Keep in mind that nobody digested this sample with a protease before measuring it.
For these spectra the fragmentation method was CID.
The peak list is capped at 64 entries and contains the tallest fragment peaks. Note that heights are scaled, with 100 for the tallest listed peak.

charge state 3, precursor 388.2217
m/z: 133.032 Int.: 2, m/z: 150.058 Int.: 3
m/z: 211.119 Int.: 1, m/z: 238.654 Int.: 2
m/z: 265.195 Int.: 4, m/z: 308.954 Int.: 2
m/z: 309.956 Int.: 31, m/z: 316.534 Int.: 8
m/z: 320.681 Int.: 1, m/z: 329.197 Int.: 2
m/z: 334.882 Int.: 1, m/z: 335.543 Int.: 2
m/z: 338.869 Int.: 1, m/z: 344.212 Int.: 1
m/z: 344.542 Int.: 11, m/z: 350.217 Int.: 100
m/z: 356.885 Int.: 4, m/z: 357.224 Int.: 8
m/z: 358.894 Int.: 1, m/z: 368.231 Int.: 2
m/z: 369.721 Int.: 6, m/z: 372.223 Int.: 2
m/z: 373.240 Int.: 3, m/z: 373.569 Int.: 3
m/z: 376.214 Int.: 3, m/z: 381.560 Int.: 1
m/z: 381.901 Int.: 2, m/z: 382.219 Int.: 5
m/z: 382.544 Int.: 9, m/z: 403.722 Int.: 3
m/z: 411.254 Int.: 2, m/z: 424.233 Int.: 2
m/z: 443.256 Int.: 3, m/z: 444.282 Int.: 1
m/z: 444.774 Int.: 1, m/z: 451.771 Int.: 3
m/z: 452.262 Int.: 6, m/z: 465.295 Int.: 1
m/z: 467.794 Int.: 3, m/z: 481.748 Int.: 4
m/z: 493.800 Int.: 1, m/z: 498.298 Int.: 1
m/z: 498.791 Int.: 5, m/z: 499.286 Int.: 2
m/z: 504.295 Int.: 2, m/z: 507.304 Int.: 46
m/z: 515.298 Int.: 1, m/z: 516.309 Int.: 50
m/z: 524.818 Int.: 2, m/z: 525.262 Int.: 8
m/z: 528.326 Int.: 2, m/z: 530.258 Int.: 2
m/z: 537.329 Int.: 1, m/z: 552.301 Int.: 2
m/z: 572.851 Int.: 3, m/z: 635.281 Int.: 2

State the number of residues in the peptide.
It contains 9 residues.

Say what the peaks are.
150.058 y1, 403.722 y6²⁺, 357.224 b3, 369.721 b6²⁺, 443.256 b7²⁺, 507.304 b8²⁺, 498.298 b8-H2O²⁺, 498.791 b8-NH3²⁺, 382.219 parent-H2O³⁺, 382.544 parent-NH3³⁺

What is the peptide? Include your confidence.
RSLPQRFKM 0.98

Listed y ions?
y1 and y6.